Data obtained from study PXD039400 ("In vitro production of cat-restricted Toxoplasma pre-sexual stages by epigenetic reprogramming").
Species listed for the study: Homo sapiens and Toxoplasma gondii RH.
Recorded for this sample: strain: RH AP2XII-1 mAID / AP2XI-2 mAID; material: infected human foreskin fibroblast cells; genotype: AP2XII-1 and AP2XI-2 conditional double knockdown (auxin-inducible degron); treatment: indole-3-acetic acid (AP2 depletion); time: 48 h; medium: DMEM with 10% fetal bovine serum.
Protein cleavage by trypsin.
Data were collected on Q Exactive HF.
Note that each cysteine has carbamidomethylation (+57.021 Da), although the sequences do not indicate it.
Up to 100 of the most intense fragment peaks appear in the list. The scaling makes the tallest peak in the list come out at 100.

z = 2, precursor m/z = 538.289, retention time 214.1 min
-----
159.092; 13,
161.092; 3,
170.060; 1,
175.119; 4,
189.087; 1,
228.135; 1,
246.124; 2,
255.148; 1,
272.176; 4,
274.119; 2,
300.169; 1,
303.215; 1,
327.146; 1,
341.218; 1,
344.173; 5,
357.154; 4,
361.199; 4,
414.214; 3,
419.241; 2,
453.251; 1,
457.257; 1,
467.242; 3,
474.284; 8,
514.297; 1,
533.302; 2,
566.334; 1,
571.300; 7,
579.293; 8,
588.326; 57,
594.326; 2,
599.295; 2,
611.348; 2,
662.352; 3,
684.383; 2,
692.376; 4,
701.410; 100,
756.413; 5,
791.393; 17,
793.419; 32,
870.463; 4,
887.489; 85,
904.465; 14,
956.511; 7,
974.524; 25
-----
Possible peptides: {"TSWLNLWR": "99%"}
PTMs: none | Chemical formula: C51H74N14O12 | Monoisotopic mass: 1074.5611 Da | Matched intensity: 77% | Backbone bonds with an ion: 7 of 7 | Protein: Dense granule protein GRA12 (BN1205_082410, B9QDT9) | Organism: Toxoplasma gondii | Observed mass: 1074.563 Da | Order not shown by the fragments: none
Identified fragments: imm W at 159.092 | a2 at 161.092 | y1 at 175.119 | b2 at 189.087 | LN internal at 228.135 | SW-CO internal at 246.124 | WL-CO internal at 272.176 | SW internal at 274.119 | WL internal at 300.169 | LNL internal at 341.218 | y2-NH3 at 344.173 | b3-H2O at 357.154 | y2 at 361.199 | WLN internal at 414.214 | y3-NH3 at 457.257 | y3 at 474.284 | y4-NH3 at 571.300 | y4 at 588.326 | y5-NH3 at 684.383 | y5 at 701.410 | y6-NH3 at 870.463 | y6 at 887.489 | y7-H2O at 956.511 | y7 at 974.524
Likely interfering peptide: LVINGNPITIFQER, 3+, precursor 538.64. Ions: y4 at 579.293 | b6 at 611.348 | y5 at 692.376 | y6 at 793.419